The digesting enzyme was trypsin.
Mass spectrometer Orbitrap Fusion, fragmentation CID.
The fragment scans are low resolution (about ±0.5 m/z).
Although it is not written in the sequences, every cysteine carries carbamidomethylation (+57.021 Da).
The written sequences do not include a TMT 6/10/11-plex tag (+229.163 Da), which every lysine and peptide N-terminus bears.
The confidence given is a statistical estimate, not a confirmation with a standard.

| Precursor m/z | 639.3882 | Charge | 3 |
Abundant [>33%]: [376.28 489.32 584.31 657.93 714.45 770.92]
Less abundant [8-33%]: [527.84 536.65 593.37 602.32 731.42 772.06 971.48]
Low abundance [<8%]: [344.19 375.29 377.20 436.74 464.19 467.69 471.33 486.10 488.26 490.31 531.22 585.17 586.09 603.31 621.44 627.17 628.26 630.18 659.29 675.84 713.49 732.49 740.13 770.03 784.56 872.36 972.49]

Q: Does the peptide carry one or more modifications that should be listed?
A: The answer is no.

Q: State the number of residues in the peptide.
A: Residues: 13.

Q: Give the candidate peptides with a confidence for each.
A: TAEPPFVTLELIK
Est. probability: 99%

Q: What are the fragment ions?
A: [(376.28, "y1"), (377.20, "y1 M+1"), (471.33, "y2-H2O"), (489.32, "y2"), (490.31, "y2 M+1"), (527.84, "b8-H2O 2+"), (531.22, "b3"), (536.65, "b8 2+"), (584.31, "b9-H2O 2+ or y3-H2O"), (593.37, "b9 2+"), (602.32, "y3"), (603.31, "y3 M+1"), (628.26, "b4"), (657.93, "b10 2+"), (713.49, "y4-H2O"), (714.45, "b11 2+"), (731.42, "y4"), (732.49, "y4 M+1"), (770.92, "b12 2+"), (784.56, "y12-H2O 2+"), (872.36, "b6"), (971.48, "b7"), (972.49, "b7 M+1")]

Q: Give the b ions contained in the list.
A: b3, b4, b6, b7, b8, b9, b10, b11 and b12.